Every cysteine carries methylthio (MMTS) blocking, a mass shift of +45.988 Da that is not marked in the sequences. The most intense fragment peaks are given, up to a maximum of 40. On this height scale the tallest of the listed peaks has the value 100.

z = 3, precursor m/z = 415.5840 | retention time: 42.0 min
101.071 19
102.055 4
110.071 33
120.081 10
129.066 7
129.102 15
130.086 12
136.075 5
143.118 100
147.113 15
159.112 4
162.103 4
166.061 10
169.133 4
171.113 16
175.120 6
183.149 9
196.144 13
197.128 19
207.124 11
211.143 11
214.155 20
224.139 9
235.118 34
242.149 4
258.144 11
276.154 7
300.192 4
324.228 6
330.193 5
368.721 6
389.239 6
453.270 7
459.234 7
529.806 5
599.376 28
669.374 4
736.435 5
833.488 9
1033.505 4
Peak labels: 147.113 -> y1 | 276.154 -> y2 | 389.239 -> y3 | 599.376 -> y5 | 300.192 -> y5^2 | 736.435 -> y6 | 368.721 -> y6^2 | 833.488 -> y7 | 171.113 -> b2 | 129.102 -> y1-H2O | 130.086 -> y1-NH3 | 258.144 -> y2-H2O | 143.118 -> a2 | 183.149 -> internal-LP-CO | 207.124 -> internal-PH-CO | 211.143 -> internal-LP | 214.155 -> internal-LQ-CO | 235.118 -> internal-PH | 242.149 -> internal-LQ | 324.228 -> internal-PLL | 453.270 -> internal-PLLE | 101.071 -> imm Q | 102.055 -> imm E | 110.071 -> imm H
Top candidate: GLQLPHPLLEK (99%)
Elemental formula: C58H97N15O15
Monoisotopic mass: 1243.7289 Da
Share of listed intensity explained: 77%
Cleavages seen: 7 of 10
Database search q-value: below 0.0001
Source protein: Sarcalumenin (LOC103507509, A0A1S3CY59)
Residues: 485-495
Organism: Diaphorina citri
Measured neutral mass: 1243.730 Da
Residues the ladder does not order: G1-L2, Q3-L4, P7-L8

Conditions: The sample analysed here came from Diaphorina citri. The study compares protein profiles of blue and non-blue (gray and yellow) color morphs of the Asian citrus psyllid, which differ in flight capacity and in how efficiently they transmit the Huanglongbing-associated bacterium. It also asks how infection with that bacterium changes the abundance of immunity-related proteins in each morph. The digest was prepared with trypsin. Acquisition was done on Q Exactive.